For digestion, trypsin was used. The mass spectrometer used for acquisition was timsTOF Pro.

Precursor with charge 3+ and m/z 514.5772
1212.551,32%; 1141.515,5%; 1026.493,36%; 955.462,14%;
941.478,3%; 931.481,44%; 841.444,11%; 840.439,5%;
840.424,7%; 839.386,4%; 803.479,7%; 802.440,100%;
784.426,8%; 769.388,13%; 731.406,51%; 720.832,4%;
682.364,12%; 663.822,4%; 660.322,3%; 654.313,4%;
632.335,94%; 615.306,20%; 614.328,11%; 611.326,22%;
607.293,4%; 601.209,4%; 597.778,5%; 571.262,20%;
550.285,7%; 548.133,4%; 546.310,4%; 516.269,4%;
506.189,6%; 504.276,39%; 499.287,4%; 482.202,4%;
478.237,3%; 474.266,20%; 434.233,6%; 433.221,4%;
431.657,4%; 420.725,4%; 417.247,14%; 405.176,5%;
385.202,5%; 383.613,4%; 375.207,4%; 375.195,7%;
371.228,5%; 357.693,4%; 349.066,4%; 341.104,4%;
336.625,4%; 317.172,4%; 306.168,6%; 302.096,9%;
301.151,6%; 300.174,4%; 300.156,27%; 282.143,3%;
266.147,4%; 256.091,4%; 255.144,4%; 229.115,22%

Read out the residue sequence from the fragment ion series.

Precursor m/z 514.5772 at 3+ works out to 1540.710 Da neutral mass.

Starting from water plus a proton (19.018), the y series reads from the C-terminus:
y? 375.195: +356.177 = residues not identified by this step
y? 474.266: +99.071 = V
y? 611.326: +137.060 = H
y? 682.364: +71.038 = A
y? 769.388: +87.024 = S
y? 840.439: +71.051 = A
y? 955.462: +115.023 = D
y? 1026.493: +71.031 = A
y? 1141.515: +115.022 = D
y? 1212.551: +71.036 = A
From the final y ion to the whole peptide (MH+): 329.17 = residues not identified by this step

Partial sequence: <gap 329.17>ADADASAHV<gap 356.177>.

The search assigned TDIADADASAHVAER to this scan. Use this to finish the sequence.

329.17: TDI, 329.159 by calculation
356.177: AER, 356.181 by calculation
Peptide mass: 1540.712 Da (calculated).

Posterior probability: 99%
Peak labels: int. DIA at 300.156, int. DAD at 302.096, y5++ at 306.168, y3 at 375.195, y7++ at 385.202, y8++ at 420.725, y4 at 474.266, y9++ at 478.237, y11++ at 571.262, y12-H2O++ at 597.778, y5 at 611.326, y13-H2O++ at 654.313, y6 at 682.364, y14++ at 720.832, y7 at 769.388, y8 at 840.439, y9 at 955.462, y10 at 1026.493, y11 at 1141.515, y12 at 1212.551